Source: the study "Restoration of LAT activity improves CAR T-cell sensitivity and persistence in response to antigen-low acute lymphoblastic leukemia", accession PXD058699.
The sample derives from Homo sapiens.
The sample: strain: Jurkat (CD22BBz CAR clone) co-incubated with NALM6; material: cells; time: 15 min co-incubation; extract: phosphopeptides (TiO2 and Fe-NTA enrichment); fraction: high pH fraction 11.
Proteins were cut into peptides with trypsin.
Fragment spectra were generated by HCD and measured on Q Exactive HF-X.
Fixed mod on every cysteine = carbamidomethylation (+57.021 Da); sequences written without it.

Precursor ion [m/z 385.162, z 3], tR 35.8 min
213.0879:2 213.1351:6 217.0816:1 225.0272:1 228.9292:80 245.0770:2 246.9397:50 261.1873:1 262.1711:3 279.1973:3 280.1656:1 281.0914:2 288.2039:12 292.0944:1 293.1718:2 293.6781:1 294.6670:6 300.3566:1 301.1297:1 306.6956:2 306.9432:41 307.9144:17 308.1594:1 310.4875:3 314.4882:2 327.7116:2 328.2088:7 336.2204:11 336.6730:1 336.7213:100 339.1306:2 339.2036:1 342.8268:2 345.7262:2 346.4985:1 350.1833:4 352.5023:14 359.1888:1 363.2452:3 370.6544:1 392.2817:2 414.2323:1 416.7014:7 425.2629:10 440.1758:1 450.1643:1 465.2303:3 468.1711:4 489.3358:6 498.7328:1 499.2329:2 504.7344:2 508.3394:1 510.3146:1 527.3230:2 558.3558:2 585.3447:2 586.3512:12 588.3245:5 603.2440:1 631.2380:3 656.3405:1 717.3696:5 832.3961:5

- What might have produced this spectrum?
  1) GS[+79.9663]PDEYHLR (very high)

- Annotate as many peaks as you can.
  {"y3^2": 213.14, "b2": 225.03, "y2": 288.20, "y4^2": 294.67, "y7^3": 310.49, "b4-H3PO4": 339.13, "y5-H2O^2": 350.18, "prec-H3PO4^3": 352.50, "y5^2": 359.19, "y6^2": 416.70, "y3": 425.26, "y7^2": 465.23, "b5-H3PO4": 468.17, "y4": 588.32, "b6-H3PO4": 631.24, "y5": 717.37, "y6": 832.40}